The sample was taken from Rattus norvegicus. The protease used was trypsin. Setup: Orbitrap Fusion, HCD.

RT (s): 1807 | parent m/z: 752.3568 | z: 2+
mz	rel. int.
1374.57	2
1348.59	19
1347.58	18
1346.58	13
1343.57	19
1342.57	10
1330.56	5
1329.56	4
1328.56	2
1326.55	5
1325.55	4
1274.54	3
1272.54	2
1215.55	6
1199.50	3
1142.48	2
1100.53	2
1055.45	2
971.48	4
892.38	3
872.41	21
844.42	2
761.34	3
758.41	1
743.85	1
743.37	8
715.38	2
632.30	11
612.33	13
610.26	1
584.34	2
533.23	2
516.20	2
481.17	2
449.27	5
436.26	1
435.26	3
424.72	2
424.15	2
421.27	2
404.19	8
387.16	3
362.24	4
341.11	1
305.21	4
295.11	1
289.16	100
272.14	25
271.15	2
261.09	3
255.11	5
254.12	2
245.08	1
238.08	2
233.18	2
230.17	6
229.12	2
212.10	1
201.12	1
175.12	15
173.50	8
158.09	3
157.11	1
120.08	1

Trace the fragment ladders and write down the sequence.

The neutral mass of the precursor (m/z 752.3568, 2+) is 1502.699 Da.

y ladder, read from the C-terminal end, beginning with water plus a proton (19.018):
y1 175.12: +156.10 = R
y2 289.16: +114.04 = N
y3 404.19: +115.03 = D
y4 533.23: +129.04 = E
y5 632.30: +99.07 = V
y6 761.34: +129.04 = E
y7 892.38: +131.04 = M
y8 1055.45: +163.07 = Y
y9 1142.48: +87.03 = S
Whole peptide (MH+) minus the last y ion: 361.23 = G with the terminal +304.21

Reading the b ions from the N-terminus, with a proton (1.007) as the start:
b1 362.24: +361.23 = G with the terminal +304.21
b2 449.27: +87.03 = S
b3 612.33: +163.06 = Y
b4 743.37: +131.04 = M
b5 872.41: +129.04 = E
b6 971.48: +99.07 = V
b7 1100.53: +129.05 = E
b8 1215.55: +115.02 = D
Interval from the last b ion to the full peptide (MH+ less H2O): 270.15 = a gap consistent with N + R

The spectrum is assigned to (+304.21)-GSYMEVEDNR, calculated mass 1502.700 Da.

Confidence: very strong
Peak labels:
- 157.11: y1-H2O
- 158.09: y1-NH3
- 175.12: y1
- 201.12: internal EV-CO
- 229.12: internal EV
- 245.08: internal ED
- 261.09: internal ME
- 271.15: y2-H2O
- 272.14: y2-NH3
- 289.16: y2
- 295.11: internal YM
- 305.21: whole tag
- 362.24: b1
- 387.16: y3-NH3
- 404.19: y3
- 421.27: a2
- 424.15: internal YME
- 449.27: b2
- 516.20: y4-NH3
- 533.23: y4
- 584.34: a3
- 612.33: b3
- 632.30: y5
- 715.38: a4
- 743.37: b4
- 743.85: prec-NH3^2
- 761.34: y6
- 844.42: a5
- 872.41: b5
- 892.38: y7
- 971.48: b6
- 1055.45: y8
- 1100.53: b7
- 1142.48: y9
- 1215.55: b8